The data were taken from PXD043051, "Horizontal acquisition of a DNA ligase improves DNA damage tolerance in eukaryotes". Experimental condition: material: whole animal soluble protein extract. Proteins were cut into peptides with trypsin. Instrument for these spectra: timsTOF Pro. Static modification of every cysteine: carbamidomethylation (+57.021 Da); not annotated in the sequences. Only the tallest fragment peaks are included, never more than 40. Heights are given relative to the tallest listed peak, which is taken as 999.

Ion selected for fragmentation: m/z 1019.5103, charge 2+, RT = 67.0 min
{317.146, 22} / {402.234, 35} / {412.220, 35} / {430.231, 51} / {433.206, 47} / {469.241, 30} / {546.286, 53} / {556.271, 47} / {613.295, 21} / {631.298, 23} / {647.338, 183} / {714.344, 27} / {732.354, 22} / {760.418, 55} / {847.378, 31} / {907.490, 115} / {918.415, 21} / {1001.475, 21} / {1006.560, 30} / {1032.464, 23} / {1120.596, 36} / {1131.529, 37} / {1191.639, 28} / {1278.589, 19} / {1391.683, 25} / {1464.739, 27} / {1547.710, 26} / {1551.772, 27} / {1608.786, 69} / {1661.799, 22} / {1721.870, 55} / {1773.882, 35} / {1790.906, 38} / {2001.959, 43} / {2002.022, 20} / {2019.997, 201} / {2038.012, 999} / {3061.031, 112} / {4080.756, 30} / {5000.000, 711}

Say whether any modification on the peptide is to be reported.
No modifications to list.

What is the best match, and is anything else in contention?
1. TGSALGSGTDANVFITLNGDK	0.99

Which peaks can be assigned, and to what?
317.146 → b4
402.234 → a5
412.220 → b5-H2O
430.231 → b5
433.206 → y4
469.241 → b6-H2O
546.286 → y5
556.271 → b7-H2O
613.295 → b8-H2O
631.298 → b8
647.338 → y6
714.344 → b9-H2O
732.354 → b9
760.418 → y7
847.378 → b10
907.490 → y8
918.415 → b11
1006.560 → y9
1032.464 → b12
1120.596 → y10
1131.529 → b13
1191.639 → y11
1278.589 → b14
1391.683 → b15
1464.739 → y14
1551.772 → y15
1608.786 → y16
1721.870 → y17
2038.012 → prec